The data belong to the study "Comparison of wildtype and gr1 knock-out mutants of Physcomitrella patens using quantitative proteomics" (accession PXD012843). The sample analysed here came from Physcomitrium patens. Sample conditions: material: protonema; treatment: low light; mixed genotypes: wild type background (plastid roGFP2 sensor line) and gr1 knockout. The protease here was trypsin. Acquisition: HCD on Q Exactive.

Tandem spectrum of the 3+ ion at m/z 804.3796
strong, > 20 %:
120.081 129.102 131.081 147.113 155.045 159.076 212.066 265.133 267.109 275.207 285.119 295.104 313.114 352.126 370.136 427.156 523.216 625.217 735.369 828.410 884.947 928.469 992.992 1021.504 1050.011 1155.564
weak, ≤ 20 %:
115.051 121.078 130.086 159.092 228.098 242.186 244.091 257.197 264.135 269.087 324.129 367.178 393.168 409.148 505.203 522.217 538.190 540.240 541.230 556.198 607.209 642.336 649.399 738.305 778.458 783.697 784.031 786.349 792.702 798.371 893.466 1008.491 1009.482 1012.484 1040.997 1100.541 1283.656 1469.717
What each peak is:
- y1 +K, 147.11
- y2 +K, 275.21
- y5 +NFI, 649.40
- y6 +E, 778.46
- y7 +D, 893.47
- y8 +D, 1008.49
- y9 +F, 1155.56
- y10 +K, 1283.66
- y10++, 642.34
- y12 +GE, 1469.72
- y12++, 735.37
- y13++ +W, 828.41
- y14++ +I, 884.95
- y15++ +S, 928.47
- y16++ +E, 992.99
- y17++ +G, 1021.50
- y18++ +G, 1050.01
- y19++ +T, 1100.54
- b2 +GN[Ammonia-loss], 155.05
- b3 +G, 212.07
- b4 +T, 313.11
- b5 +G, 370.14
- b6 +G, 427.16
- b7 +E, 556.20
- y1-H2O, 129.10
- y1-NH3, 130.09
- y2-H2O, 257.20
- y17-H2O++, 1012.48
- y18-H2O++, 1041.00
- b4-H2O, 295.10
- b5-H2O, 352.13
- b6-H2O, 409.15
- b7-H2O, 538.19
- b8-H2O, 625.22
- b9-H2O, 738.31
- a4, 285.12
- precursor-H2O+++, 798.37
- internal-GG, 115.05
- internal-GT-CO, 131.08
- internal-GT, 159.08
- internal-IK, 242.19
- internal-EN, 244.09
- immonium F, 120.08
- immonium W, 159.09
Peptide matches:
1) GN[Ammonia-loss]GTGGESIWGEKFDDENFIKK (75%)